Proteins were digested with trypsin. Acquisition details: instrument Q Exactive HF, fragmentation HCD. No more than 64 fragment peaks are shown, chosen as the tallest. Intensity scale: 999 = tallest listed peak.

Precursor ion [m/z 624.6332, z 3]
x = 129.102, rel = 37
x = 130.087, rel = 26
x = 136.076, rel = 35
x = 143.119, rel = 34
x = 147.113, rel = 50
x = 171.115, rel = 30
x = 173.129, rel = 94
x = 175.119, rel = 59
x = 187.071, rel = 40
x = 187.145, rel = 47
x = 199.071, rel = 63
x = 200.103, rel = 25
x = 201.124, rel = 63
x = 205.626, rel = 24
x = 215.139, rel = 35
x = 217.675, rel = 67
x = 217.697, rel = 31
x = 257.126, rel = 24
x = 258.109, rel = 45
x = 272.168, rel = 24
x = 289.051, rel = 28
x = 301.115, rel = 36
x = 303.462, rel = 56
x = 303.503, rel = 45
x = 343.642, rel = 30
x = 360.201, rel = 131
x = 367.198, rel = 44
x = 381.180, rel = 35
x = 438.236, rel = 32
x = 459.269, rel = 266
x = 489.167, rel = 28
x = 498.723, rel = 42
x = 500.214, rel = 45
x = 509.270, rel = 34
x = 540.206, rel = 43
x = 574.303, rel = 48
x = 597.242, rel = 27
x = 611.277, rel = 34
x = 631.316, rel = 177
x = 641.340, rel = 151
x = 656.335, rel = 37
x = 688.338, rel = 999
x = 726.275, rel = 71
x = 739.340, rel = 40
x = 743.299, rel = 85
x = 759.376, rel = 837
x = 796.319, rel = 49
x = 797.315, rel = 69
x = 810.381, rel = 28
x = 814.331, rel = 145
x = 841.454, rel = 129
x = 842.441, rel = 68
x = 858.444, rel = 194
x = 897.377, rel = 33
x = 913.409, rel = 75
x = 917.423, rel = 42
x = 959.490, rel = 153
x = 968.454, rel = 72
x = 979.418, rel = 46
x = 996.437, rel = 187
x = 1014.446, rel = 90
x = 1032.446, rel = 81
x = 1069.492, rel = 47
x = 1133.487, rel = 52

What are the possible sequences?
ADAQNGGEAVTVAGGDVGGAR [very high, 99%]

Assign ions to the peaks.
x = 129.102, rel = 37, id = n/a
x = 130.087, rel = 26, id = n/a
x = 136.076, rel = 35, id = n/a
x = 143.119, rel = 34, id = internal AV-CO
x = 147.113, rel = 50, id = n/a
x = 171.115, rel = 30, id = internal AV
x = 173.129, rel = 94, id = internal VT-CO
x = 175.119, rel = 59, id = y1
x = 187.071, rel = 40, id = b2
x = 187.145, rel = 47, id = n/a
x = 199.071, rel = 63, id = n/a
x = 200.103, rel = 25, id = internal AQ
x = 201.124, rel = 63, id = internal VT
x = 205.626, rel = 24, id = n/a
x = 215.139, rel = 35, id = n/a
x = 217.675, rel = 67, id = n/a
x = 217.697, rel = 31, id = n/a
x = 257.126, rel = 24, id = n/a
x = 258.109, rel = 45, id = b3
x = 272.168, rel = 24, id = n/a
x = 289.051, rel = 28, id = n/a
x = 301.115, rel = 36, id = internal AGGD
x = 303.462, rel = 56, id = n/a
x = 303.503, rel = 45, id = n/a
x = 343.642, rel = 30, id = n/a
x = 360.201, rel = 131, id = y4
x = 367.198, rel = 44, id = n/a
x = 381.180, rel = 35, id = n/a
x = 438.236, rel = 32, id = n/a
x = 459.269, rel = 266, id = y5
x = 489.167, rel = 28, id = n/a
x = 498.723, rel = 42, id = n/a
x = 500.214, rel = 45, id = b5
x = 509.270, rel = 34, id = n/a
x = 540.206, rel = 43, id = b6-NH3
x = 574.303, rel = 48, id = y6
x = 597.242, rel = 27, id = n/a
x = 611.277, rel = 34, id = n/a
x = 631.316, rel = 177, id = y7
x = 641.340, rel = 151, id = n/a
x = 656.335, rel = 37, id = n/a
x = 688.338, rel = 999, id = y8
x = 726.275, rel = 71, id = b8-NH3
x = 739.340, rel = 40, id = n/a
x = 743.299, rel = 85, id = b8
x = 759.376, rel = 837, id = y9
x = 796.319, rel = 49, id = b9-H2O
x = 797.315, rel = 69, id = b9-NH3
x = 810.381, rel = 28, id = n/a
x = 814.331, rel = 145, id = b9
x = 841.454, rel = 129, id = n/a
x = 842.441, rel = 68, id = n/a
x = 858.444, rel = 194, id = y10
x = 897.377, rel = 33, id = n/a
x = 913.409, rel = 75, id = b10
x = 917.423, rel = 42, id = n/a
x = 959.490, rel = 153, id = y11
x = 968.454, rel = 72, id = n/a
x = 979.418, rel = 46, id = n/a
x = 996.437, rel = 187, id = b11-H2O
x = 1014.446, rel = 90, id = b11
x = 1032.446, rel = 81, id = n/a
x = 1069.492, rel = 47, id = n/a
x = 1133.487, rel = 52, id = n/a

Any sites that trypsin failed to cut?
No missed cleavages.

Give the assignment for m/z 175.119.
mz=175.119; ion=y1; description=the last residue (R), charge 1+

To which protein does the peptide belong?
LD30155p (lost, Q9VN21), residues 516 to 536.

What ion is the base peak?
Assignment for m/z 688.338: y8, i.e. the last 8 residues (GGDVGGAR), charge 1+.